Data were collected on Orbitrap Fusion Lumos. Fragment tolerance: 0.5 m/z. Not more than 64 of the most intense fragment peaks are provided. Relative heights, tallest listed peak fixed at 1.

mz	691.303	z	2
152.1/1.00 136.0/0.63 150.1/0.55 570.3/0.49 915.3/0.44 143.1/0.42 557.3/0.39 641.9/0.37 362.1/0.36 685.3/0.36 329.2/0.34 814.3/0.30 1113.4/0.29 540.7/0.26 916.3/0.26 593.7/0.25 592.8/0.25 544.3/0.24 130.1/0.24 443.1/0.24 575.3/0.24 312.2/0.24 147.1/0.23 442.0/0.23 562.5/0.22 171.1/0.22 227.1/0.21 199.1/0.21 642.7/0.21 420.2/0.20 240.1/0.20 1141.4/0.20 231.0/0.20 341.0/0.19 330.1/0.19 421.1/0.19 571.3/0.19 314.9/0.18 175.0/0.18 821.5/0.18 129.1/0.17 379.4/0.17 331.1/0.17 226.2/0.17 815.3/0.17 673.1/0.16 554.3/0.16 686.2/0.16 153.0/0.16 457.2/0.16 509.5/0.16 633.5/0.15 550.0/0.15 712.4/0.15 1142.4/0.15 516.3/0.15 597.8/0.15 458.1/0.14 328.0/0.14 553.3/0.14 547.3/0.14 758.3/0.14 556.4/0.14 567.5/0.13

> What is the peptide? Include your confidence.
AVS[Phospho]ETEDLQGPR - 0.98

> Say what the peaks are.
143.1 a2, 171.1 b2, 175.0 y1, 240.1 b3-H3PO4, 312.2 y3-NH3, 329.2 y3, 457.2 y4, 550.0 b5-H2O, 553.3 y5-NH3, 557.3 y10-H3PO4²⁺, 570.3 y5, 571.3 y5+i, 641.9 precursor-H3PO4²⁺, 685.3 y6, 686.2 y6+i, 814.3 y7, 815.3 y7+i, 915.3 y8, 916.3 y8+i, 1113.4 y10-H3PO4

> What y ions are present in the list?
y1, y3, y4, y5, y6, y7 and y8.

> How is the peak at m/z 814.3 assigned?
m/z 814.3 is due to y7, that is, the last 7 residues (EDLQGPR), charge 1+.

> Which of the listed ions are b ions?
b2.